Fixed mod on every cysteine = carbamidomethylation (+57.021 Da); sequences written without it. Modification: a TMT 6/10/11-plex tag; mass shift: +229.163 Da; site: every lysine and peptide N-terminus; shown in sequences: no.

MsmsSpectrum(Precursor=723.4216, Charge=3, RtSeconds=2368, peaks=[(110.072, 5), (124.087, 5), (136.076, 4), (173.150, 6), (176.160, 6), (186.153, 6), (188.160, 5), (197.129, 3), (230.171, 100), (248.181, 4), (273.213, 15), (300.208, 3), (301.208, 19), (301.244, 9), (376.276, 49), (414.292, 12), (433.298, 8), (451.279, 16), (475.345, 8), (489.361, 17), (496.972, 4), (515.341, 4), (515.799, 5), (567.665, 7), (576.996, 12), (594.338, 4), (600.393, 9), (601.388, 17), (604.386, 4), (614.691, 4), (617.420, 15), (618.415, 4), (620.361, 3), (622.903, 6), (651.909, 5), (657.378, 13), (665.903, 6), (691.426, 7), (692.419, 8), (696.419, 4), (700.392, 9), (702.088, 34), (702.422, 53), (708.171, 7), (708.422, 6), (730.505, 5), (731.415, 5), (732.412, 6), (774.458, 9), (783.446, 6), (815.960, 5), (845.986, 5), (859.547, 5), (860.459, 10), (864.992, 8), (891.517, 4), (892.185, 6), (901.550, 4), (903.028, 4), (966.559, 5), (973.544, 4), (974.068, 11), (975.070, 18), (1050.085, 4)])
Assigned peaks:
376.276	y1
475.345	y2
604.386	y3
691.426	y4
301.208	b1
414.292	b2
515.341	b3
731.415	b5
860.459	b6
973.544	b7
665.903	b8++
774.458	y5-CH4SO
273.213	a1
702.088	prec-CH4SO+++
600.393	EIK internal
230.171	tag ion
702.422	prec-CH4SO+++ isotope
Peptide call: ALTSEEIKM[+15.9949]SEVK
Assignment confidence: 99%
Close rivals: none close
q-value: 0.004
Source protein: Titin (Ttn, A2ASS6)
Protein positions: 34765-34777
Species: Mus musculus
Order not shown by the fragments: S4-E5

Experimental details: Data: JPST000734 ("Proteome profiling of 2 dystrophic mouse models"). Organism: Mus musculus. Conditions of this sample: strain: C57BL/6 background; material: tibialis anterior muscle; health: mixed: healthy and Duchenne muscular dystrophy models; time: 16 weeks of age; multiplexed genotypes: wild type, mdx, mdx52 (3 mice each); fraction: IEF fraction 72. Protein cleavage by trypsin. Acquisition details: instrument Q Exactive, fragmentation HCD.